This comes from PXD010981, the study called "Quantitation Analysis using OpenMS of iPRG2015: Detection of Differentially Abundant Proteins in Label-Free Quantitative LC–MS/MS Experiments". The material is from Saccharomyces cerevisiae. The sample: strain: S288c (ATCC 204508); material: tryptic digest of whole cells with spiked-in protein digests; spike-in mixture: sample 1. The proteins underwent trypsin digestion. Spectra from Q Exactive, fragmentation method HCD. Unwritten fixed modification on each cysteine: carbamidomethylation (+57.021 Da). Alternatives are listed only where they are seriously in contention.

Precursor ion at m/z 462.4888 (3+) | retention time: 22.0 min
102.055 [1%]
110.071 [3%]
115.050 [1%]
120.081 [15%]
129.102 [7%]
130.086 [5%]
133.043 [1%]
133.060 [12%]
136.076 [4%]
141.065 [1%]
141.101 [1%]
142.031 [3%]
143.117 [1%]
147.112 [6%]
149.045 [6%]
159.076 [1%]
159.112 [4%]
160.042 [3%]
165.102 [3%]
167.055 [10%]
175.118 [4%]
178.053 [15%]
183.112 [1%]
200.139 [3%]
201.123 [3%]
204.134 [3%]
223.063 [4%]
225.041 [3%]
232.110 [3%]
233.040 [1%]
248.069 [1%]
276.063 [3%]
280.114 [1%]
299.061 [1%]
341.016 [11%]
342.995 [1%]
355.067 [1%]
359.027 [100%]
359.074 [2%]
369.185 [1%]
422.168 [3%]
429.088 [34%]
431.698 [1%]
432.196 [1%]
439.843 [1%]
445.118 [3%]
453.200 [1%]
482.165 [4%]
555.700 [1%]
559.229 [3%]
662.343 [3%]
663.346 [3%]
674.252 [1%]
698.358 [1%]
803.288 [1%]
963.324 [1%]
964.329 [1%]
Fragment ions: y1+ +K at 147.112 | y3+ +CD at 422.168 | y4+ +H at 559.229 | y4++ at 280.114 | y5+ +D at 674.252 | y6+ +E at 803.288 | y7+ +C at 963.324 | y7++ at 482.165 | y8++ +F at 555.700 | b2+ +DC at 276.063 | y1-H2O+ at 129.102 | y1-NH3+ at 130.086 | a2+ at 248.069 | imm. E at 102.055 | imm. H at 110.071 | imm. F at 120.081 | imm. C(cam) at 133.043 | y7+ iso1 at 964.329
First choice: DCFCEDHCDK
ID confidence: near certain
Molecular formula: C53H76N16O22S3
Error: -2.6 ppm
Species: Saccharomyces cerevisiae
Order not fixed by the main ion series: D1-C2, C8-D9